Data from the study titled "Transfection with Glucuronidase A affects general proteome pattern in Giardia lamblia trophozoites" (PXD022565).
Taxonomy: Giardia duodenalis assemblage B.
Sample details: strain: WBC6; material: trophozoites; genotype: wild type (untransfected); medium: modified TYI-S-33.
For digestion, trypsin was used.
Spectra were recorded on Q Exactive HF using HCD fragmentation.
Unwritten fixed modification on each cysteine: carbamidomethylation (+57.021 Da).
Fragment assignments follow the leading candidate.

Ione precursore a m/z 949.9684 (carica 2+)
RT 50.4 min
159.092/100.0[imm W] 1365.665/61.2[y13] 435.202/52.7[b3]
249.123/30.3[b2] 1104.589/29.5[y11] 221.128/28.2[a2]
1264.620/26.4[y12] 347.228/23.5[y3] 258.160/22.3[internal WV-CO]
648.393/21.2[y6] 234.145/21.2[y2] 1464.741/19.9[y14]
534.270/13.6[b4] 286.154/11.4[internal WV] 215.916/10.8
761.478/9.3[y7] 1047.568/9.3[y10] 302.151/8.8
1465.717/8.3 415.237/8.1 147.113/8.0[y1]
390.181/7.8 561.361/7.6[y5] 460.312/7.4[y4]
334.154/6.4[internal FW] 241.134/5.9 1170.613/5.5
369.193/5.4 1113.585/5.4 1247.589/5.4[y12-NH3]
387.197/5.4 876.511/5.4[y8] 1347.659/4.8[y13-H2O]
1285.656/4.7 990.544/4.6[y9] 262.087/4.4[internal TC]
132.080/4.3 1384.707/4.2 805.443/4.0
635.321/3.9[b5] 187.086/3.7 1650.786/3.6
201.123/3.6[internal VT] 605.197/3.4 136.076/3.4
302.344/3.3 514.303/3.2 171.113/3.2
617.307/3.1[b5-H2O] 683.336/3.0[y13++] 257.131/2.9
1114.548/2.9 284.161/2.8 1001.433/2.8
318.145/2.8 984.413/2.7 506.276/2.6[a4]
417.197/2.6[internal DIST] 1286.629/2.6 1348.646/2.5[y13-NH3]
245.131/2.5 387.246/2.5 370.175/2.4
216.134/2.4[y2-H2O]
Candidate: TFWVTCGGNDISTILSK
Confidence: 99%
Alternatives: n/a
PTMs: only the fixed ones | Elemental formula: C84H131N21O27S | Precursor mass error: -1.1 ppm | Matched intensity: 80% | Species: Giardia duodenalis | Neutral mass: 1897.922 Da | Order taken from the database: T1-F2
Looks chimeric with: AVMLVVDGPPNPLAYDVK/2 at m/z 949.51, with b2 171.113, b3 302.151, b4 415.237, b5 514.303, y7 805.443, y10 1113.585, y11 1170.613, y13 1384.707